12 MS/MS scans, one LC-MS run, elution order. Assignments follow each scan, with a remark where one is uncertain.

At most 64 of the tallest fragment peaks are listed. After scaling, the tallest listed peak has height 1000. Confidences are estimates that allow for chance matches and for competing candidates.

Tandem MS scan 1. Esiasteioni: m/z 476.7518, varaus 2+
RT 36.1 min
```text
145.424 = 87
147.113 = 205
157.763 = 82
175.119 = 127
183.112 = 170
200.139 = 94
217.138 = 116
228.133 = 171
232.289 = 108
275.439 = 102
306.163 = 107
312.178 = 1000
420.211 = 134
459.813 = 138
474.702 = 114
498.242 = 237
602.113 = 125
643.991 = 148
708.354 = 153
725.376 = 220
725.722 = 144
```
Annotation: 175.12 = y1 +R, 312.18 = y2 +H, 498.24 = y4 +AD, 306.16 = y5^2+ +L, 725.38 = y6 +N, 420.21 = y7^2+ +N, 228.13 = b2 +LN, 708.35 = y6-17, 200.14 = a2
Call: LNNLADHR
Confidence: highly likely, 95%
PTMs: none
Formula: C39H65N15O13
Precursor error: +0.4 ppm
Explained intensity: 59%
Neutral mass: 951.489 Da

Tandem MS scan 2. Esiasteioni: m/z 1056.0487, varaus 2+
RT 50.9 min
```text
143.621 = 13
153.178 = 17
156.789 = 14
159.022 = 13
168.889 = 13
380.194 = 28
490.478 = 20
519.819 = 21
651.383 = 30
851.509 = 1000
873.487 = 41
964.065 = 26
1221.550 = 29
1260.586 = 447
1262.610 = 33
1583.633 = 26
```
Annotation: nothing assigned
Call: no confident match
Neutral mass: 2110.083 Da

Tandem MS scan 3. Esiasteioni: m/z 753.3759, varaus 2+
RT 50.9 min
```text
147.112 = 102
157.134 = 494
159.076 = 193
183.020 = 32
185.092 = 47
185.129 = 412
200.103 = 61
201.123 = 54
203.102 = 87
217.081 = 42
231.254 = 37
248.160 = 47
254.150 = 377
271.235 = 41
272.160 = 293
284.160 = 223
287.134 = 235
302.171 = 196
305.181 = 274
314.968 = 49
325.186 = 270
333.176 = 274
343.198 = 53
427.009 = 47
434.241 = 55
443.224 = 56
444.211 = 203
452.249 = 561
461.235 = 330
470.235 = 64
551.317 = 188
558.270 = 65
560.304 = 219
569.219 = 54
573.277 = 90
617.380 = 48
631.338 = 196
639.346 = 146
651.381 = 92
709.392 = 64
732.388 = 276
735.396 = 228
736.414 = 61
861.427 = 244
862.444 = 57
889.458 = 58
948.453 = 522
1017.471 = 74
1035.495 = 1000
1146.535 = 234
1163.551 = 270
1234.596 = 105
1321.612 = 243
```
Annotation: 147.11 = y1 +K, 732.39 = y6, 1234.60 = y11, 1321.61 = y12 +S, 185.13 = b2 +IA, 272.16 = b3 +S, 443.22 = y8-18^2+, 558.27 = y10-18^2+, 254.15 = b3-18, 157.13 = a2
Call: IASTETGNLTENQK
Confidence: about even, 55%
Neutral mass: 1504.737 Da

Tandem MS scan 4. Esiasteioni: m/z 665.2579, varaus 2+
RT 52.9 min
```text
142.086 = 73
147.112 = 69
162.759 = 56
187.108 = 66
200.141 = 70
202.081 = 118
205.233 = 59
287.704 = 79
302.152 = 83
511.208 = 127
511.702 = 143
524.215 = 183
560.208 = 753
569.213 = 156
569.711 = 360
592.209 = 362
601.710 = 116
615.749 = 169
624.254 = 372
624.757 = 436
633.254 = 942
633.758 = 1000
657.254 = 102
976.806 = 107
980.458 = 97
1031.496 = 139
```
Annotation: nothing assigned
Call: unidentified
Neutral mass: 1328.501 Da

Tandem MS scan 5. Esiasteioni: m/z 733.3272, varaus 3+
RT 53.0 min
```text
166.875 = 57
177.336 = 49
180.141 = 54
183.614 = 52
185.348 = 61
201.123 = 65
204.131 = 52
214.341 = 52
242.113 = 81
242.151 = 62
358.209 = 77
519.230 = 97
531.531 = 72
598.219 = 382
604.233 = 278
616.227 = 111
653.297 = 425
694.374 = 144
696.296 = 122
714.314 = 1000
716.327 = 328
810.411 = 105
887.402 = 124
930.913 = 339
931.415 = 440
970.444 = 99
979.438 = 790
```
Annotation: nothing assigned
Call: no peptide assigned
Neutral mass: 2196.960 Da

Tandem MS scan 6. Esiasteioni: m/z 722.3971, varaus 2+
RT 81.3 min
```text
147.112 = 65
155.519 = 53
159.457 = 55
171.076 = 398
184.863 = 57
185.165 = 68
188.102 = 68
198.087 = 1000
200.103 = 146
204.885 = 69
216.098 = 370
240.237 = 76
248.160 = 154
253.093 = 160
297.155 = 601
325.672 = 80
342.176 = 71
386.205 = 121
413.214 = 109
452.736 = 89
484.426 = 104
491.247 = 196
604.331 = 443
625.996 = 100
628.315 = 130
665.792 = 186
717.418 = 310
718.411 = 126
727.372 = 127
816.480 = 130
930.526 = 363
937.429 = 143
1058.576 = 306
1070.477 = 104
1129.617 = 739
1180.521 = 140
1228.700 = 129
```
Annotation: nothing assigned
Call: no confident match
Neutral mass: 1442.780 Da

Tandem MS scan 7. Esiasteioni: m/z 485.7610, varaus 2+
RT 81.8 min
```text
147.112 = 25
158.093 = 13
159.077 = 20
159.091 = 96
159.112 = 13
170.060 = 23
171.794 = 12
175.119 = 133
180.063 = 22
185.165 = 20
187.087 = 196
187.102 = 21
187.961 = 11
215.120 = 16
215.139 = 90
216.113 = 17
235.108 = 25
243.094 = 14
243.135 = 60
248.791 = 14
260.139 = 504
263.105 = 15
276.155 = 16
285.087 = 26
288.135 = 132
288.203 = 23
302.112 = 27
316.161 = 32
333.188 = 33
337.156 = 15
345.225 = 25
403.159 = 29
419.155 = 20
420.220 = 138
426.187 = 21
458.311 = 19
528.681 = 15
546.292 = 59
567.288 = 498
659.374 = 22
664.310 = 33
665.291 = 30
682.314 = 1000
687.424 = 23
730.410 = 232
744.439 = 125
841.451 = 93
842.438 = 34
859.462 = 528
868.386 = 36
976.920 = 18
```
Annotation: 175.12 = y1 +R, 288.20 = y2 +I, 458.31 = y4 +VA, 158.09 = y1-17, 159.09 = immonium W
Call: WYYVAIR
Confidence: less likely, 35%
Neutral mass: 969.507 Da
Probable second peptide in the scan: TWDFSSAR (2+, m/z 485.23): 288.14 = b2, 333.19 = y3, 403.16 = b3, 420.22 = y4, 567.29 = y5, 682.31 = y6

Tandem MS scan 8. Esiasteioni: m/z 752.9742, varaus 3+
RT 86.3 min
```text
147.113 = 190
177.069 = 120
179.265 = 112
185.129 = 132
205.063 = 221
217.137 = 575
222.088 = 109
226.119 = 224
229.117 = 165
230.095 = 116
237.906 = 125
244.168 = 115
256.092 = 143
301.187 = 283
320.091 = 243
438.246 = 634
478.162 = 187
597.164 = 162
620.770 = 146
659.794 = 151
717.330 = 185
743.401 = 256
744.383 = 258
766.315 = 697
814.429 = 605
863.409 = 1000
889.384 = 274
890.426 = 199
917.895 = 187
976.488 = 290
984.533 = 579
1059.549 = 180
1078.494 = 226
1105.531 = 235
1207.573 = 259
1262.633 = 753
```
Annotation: nothing assigned
Call: unassigned
Neutral mass: 2255.901 Da

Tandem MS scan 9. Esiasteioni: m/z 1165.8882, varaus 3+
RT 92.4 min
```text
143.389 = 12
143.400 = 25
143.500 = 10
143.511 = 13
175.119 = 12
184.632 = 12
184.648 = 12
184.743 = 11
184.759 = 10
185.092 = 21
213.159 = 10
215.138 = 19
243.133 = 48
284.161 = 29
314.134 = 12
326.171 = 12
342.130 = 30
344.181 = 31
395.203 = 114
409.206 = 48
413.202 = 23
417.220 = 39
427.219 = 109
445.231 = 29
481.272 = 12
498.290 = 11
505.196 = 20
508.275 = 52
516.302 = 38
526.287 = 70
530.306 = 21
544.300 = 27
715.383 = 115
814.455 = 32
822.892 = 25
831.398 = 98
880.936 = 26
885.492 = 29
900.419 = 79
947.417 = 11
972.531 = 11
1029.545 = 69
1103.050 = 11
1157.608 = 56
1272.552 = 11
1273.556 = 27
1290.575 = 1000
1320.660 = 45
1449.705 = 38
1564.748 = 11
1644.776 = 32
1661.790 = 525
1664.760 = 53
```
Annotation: nothing assigned
Call: unknown
Neutral mass: 3494.643 Da

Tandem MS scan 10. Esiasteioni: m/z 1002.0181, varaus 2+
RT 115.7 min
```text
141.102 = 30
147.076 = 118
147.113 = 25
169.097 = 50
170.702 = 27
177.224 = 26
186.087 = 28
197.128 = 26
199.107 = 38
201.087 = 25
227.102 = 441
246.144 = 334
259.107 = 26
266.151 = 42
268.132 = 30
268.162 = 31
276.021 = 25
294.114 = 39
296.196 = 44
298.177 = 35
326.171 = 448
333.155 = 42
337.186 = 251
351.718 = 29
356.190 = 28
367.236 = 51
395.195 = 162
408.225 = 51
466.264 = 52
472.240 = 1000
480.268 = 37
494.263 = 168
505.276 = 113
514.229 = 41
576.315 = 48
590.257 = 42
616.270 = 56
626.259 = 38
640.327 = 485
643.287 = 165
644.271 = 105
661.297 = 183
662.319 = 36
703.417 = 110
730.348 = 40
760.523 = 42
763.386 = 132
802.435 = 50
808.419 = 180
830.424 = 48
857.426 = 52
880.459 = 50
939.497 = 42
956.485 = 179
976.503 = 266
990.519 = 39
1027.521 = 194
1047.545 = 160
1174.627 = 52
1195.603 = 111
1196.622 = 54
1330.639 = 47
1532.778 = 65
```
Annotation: nothing assigned
Call: unidentified
Neutral mass: 2002.022 Da

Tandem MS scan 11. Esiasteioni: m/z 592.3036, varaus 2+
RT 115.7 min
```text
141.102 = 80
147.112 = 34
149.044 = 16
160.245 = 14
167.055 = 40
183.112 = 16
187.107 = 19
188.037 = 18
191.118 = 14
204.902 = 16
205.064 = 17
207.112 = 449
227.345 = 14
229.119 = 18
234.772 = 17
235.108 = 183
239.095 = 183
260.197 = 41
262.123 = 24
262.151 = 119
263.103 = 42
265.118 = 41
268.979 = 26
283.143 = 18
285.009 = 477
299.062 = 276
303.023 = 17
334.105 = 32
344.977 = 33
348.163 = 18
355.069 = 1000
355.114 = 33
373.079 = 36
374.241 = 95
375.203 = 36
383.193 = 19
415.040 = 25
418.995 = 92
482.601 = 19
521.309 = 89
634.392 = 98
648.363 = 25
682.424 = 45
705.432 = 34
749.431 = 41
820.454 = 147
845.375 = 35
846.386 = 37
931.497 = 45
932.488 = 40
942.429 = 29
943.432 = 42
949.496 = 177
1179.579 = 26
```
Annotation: 147.11 = y1 +K, 260.20 = y2 +L, 374.24 = y3 +N, 949.50 = y8, 235.11 = b2 +AY, 207.11 = a2
Call: AYIEGFENLK
Confidence: less likely, 35%
Other possibilities: AYEIGFENLK (less likely, 5%)
The peaks leave doubt about the order of one residue pair.
Neutral mass: 1182.593 Da

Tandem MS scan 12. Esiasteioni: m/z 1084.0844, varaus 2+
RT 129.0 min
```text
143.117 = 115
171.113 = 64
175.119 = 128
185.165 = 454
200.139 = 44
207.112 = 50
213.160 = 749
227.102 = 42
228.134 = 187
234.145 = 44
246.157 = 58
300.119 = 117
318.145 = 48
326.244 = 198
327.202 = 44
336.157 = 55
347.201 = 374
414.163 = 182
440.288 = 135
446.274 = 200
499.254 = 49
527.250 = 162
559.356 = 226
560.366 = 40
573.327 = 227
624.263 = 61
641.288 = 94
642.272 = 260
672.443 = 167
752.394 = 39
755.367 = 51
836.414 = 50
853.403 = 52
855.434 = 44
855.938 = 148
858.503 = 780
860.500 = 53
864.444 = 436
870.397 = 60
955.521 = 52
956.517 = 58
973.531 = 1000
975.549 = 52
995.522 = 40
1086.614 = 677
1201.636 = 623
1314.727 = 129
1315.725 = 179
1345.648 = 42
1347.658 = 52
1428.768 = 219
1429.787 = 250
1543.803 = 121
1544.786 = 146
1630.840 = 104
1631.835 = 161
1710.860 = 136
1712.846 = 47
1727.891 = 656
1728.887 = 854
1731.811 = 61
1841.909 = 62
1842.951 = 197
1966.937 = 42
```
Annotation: nothing assigned
Call: no reliable match
Neutral mass: 2166.154 Da

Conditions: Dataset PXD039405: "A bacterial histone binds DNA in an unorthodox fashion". Experimental condition: organism: Bdellovibrio bacteriovorus; material: cells; extract: whole cell extract; method: Q Exactive, HCD, 120 min gradient. Protease: trypsin. Frag. method: HCD.